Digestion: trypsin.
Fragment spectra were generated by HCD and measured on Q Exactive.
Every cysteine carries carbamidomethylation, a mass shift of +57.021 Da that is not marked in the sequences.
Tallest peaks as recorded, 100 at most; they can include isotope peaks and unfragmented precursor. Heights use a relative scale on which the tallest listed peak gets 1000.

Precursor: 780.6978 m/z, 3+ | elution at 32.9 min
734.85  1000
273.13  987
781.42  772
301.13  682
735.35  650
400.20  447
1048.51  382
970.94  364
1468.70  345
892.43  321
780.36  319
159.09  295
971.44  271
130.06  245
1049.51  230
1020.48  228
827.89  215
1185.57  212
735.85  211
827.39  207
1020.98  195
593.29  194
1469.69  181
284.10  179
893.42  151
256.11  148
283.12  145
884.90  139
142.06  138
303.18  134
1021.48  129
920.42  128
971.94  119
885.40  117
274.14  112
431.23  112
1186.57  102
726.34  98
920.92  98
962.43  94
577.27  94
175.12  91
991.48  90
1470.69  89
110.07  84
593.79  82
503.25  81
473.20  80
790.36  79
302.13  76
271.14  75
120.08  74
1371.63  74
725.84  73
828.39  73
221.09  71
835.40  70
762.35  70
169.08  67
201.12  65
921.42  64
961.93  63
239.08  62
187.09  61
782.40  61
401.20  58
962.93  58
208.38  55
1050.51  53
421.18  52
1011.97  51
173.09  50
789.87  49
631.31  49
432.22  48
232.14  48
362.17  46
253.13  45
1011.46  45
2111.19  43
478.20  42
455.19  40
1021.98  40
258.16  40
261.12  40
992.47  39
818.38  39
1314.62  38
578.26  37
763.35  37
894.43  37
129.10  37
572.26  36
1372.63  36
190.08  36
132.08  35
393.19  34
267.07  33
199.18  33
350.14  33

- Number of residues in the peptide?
  The peptide is 23 residues long.

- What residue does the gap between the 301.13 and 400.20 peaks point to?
  The gap is 99.07, which matches valine (V), residue mass 99.07.

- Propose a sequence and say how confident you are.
  NWVTADGQPGEHGVGGFQAEAGR [very high]

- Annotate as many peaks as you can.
  175.12 y1, 232.14 y2, 303.18 y3, 432.22 y4, 503.25 y5, 631.31 y6, 835.40 y8, 892.43 y9, 991.48 y10, 1048.51 y11, 1185.57 y12, 593.29 y12++, 1314.62 y13, 1371.63 y14, 1468.70 y15, 734.85 y15++, 827.39 y17++, 884.90 y18++, 920.42 y19++, 970.94 y20++, 1020.48 y21++, 301.13 b2, 400.20 b3, 818.38 y8-NH3, 725.84 y15-H2O++, 726.34 y15-NH3++, 789.87 y16-H2O++, 790.36 y16-NH3++, 961.93 y20-H2O++, 962.43 y20-NH3++, 283.12 b2-H2O, 284.10 b2-NH3, 273.13 a2, 173.09 TA internal, 201.12 VT internal, 271.14 GVGG internal, 421.18 PGEH internal, 478.20 PGEHG internal, 577.27 PGEHGV internal, 110.07 imm. H, 120.08 imm. F, 159.09 imm. W, 274.14 a2 iso1, 302.13 b2 iso1, 401.20 b3 iso1, 593.79 y12++ iso1, 735.35 y15++ iso1, 735.85 y15++ iso2, 827.89 y17++ iso1, 828.39 y17++ iso2, 885.40 y18++ iso1, 920.92 y19++ iso1, 921.42 y19++ iso2, 962.93 y20-NH3++ iso1, 971.44 y20++ iso1, 971.94 y20++ iso2, 1020.98 y21++ iso1, 1021.48 y21++ iso2, 1021.98 y21++ iso3, 1186.57 y12 iso1, 1372.63 y14 iso1, 1469.69 y15 iso1, 1470.69 y15 iso2

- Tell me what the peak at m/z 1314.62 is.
  Ion y13 is the peak at m/z 1314.62: the last 13 residues (EHGVGGFQAEAGR), charge 1+.